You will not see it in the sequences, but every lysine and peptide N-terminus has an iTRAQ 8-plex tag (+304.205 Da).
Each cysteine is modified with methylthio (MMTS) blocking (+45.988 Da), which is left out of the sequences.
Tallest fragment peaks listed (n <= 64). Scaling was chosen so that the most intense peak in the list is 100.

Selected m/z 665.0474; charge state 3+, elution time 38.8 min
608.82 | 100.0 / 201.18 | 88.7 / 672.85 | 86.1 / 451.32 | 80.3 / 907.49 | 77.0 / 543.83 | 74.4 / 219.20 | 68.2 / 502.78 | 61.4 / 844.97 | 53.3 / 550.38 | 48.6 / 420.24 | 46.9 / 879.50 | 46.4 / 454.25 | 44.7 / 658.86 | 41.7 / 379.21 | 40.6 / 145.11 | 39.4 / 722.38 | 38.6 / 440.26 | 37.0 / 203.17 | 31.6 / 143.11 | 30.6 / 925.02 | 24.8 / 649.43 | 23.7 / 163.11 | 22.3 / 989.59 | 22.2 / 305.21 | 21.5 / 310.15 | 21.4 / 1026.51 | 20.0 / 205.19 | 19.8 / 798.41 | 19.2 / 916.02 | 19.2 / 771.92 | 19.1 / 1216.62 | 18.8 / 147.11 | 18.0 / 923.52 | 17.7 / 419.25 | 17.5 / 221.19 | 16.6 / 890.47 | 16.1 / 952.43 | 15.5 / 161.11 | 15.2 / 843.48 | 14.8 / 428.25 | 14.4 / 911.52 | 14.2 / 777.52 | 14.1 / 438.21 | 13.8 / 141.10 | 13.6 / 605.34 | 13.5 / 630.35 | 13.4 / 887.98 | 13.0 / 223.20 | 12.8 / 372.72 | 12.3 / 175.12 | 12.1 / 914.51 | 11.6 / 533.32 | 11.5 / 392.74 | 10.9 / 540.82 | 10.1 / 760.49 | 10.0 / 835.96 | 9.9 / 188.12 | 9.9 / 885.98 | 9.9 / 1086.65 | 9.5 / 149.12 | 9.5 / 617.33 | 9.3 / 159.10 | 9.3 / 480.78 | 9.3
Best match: DRAPYPPDQVVK (almost certain)
Mods: only the fixed ones; Chemical formula: C76[13C]14H145N23[15N]2O25; Intensity explained: 48%; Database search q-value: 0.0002; Observed mass: 1992.120 Da; Order taken from the database: R2-P4, P7-D8
Peaks accounted for:
| m/z | ion |
|---|---|
| 305.21 | whole tag |
| 372.72 | b4++ |
| 420.24 | b1 |
| 451.32 | y1 |
| 454.25 | b5++ |
| 502.78 | b6++ |
| 543.83 | y7++ |
| 550.38 | y2 |
| 608.82 | b8++ |
| 630.35 | b3-NH3 |
| 672.85 | b9++ |
| 722.38 | b10++ |
| 760.49 | y4-NH3 |
| 771.92 | b11++ |
| 777.52 | y4 |
| 879.50 | a5 |
| 890.47 | b5-NH3 |
| 907.49 | b5 |
| 989.59 | y6 |
| 1086.65 | y7 |
| 1216.62 | b8 |

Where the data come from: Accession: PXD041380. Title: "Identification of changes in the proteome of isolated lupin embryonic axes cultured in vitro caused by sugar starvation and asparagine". Species in the dataset: Lupinus albus and Lupinus mutabilis. Recorded for this sample: material: embryonic axes; time: 96 h in vitro culture; medium: Heller medium. The sample was digested using trypsin. Measurements were performed with Q Exactive as the instrument.